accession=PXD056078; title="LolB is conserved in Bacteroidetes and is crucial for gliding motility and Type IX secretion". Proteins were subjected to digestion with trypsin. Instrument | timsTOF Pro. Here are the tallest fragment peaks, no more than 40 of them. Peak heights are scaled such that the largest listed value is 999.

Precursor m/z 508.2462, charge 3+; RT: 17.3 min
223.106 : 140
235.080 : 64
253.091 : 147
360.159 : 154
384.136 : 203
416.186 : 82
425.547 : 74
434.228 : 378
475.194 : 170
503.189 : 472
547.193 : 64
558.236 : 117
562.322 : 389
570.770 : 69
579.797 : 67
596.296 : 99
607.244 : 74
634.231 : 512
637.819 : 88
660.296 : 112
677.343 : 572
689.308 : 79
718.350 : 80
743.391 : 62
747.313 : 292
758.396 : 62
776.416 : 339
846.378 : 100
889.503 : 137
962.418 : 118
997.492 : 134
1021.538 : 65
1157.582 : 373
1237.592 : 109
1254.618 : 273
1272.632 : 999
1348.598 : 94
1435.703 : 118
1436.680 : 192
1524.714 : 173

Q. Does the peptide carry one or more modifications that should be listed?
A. None to report.

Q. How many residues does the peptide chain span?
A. Its length is 13 residues.

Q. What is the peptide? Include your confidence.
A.
  SYDHMLVDKSAEK - 99%

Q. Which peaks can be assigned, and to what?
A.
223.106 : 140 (a2)
235.080 : 64 (none)
253.091 : 147 (none)
360.159 : 154 (none)
384.136 : 203 (internal-DHM)
416.186 : 82 (none)
425.547 : 74 (none)
434.228 : 378 (y4)
475.194 : 170 (a4)
503.189 : 472 (b4)
547.193 : 64 (none)
558.236 : 117 (none)
562.322 : 389 (y5)
570.770 : 69 (none)
579.797 : 67 (none)
596.296 : 99 (none)
607.244 : 74 (none)
634.231 : 512 (b5)
637.819 : 88 (none)
660.296 : 112 (none)
677.343 : 572 (y6)
689.308 : 79 (none)
718.350 : 80 (y12++)
743.391 : 62 (none)
747.313 : 292 (b6)
758.396 : 62 (y7-H2O)
776.416 : 339 (y7)
846.378 : 100 (b7)
889.503 : 137 (y8)
962.418 : 118 (none)
997.492 : 134 (none)
1021.538 : 65 (none)
1157.582 : 373 (none)
1237.592 : 109 (none)
1254.618 : 273 (y11-H2O)
1272.632 : 999 (y11)
1348.598 : 94 (none)
1435.703 : 118 (y12)
1436.680 : 192 (none)
1524.714 : 173 (none)

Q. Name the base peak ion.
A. The ion y11 gives the peak at m/z 1272.632; it corresponds to the last 11 residues (DHMLVDKSAEK), charge 1+.

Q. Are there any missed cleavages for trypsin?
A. Cleavage did not occur after K9; the total is 1.

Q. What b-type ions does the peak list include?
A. b4, b5, b6 and b7.